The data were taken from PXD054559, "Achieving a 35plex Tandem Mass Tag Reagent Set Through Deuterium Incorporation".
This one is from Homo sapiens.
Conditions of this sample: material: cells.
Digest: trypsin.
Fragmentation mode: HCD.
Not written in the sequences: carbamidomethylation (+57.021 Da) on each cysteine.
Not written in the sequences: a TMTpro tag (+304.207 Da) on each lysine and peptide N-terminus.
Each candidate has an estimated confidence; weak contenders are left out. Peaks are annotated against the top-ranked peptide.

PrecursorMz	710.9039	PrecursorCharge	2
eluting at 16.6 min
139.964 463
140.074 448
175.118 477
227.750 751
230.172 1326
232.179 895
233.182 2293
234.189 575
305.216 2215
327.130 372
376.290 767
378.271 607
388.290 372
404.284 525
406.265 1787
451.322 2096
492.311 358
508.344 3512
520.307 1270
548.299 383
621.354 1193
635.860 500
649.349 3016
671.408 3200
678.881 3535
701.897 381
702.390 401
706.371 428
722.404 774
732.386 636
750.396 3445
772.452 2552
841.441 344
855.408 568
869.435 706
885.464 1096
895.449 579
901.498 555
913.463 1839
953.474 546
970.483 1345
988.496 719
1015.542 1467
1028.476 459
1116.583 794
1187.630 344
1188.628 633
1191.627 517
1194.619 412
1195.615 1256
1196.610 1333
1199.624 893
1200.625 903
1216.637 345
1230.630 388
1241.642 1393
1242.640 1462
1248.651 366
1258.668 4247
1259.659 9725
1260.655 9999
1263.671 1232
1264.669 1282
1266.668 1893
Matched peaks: 451.322 y1, 508.344 y2, 671.408 y3, 772.452 y4, 901.498 y5, 1015.542 y6, 406.265 b1, 520.307 b2, 649.349 b3, 750.396 b4, 913.463 b5, 970.483 b6, 732.386 b4-H2O, 895.449 b5-H2O, 378.271 a1, 492.311 a2, 621.354 a3, 722.404 a4, 885.464 a5, 701.897 p-H2O++, 702.390 p-NH3++, 305.216 intact tag
Assignment: TNETYGK
Confidence in the match: 0.90
Also possible: -
Modifications: only the fixed ones | Formula: C50[13C]14H103N11[15N]4O20 | Calculated monoisotopic mass: 1419.7855 Da | Share of listed intensity explained: 38% | Cleavages seen: 6 of 6 | Taxon: Homo sapiens